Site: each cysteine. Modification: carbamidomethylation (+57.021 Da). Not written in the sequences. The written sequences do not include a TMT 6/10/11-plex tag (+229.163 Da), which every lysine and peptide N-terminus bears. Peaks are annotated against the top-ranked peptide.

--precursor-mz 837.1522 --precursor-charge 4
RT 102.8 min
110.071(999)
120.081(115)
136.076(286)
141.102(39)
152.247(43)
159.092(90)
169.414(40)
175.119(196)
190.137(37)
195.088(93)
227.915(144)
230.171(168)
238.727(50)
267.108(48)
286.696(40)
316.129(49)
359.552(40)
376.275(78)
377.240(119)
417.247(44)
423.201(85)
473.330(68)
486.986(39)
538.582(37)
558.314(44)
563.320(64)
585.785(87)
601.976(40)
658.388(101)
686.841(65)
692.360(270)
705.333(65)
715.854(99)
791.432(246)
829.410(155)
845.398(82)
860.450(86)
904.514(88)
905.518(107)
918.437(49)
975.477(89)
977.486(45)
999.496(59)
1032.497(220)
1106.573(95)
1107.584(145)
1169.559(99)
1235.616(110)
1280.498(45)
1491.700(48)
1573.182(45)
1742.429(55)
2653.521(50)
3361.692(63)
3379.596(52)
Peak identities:
175.119  y1
417.247  y3
658.388  y5
860.450  y7
975.477  y8
1032.497  y9
1169.559  y10
377.240  b1
563.320  b2
692.360  b3
791.432  b4
904.514  b5
1106.573  b7
1235.616  b8
686.841  b9^2
829.410  b12^2
195.088  int(HG)
267.108  int(EH)
316.129  int(WE)
423.201  int(HGID)
110.071  H immonium
120.081  F immonium
136.076  Y immonium
159.092  W immonium
230.171  cleaved tag
Potential peptides:
1. FWEVISDEHGIDPTGTYHGDSDLQLER: near certain, 99%
Formula: C145[13C]4H218N37[15N]O50
Mass error: +0.3 ppm
Intensity explained: 68%
Bonds covered: 16 of 26

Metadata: The material is from Homo sapiens. Experimental condition: strain: HEK293; material: cell lysate; treatment: anti-myc co-immunoprecipitation (PMP22 bait); extract: anti-myc immunoprecipitate; method: TMT 6-plex, MudPIT LC-MS/MS. The enzyme used for digestion was trypsin. The spectra were recorded with HCD fragmentation.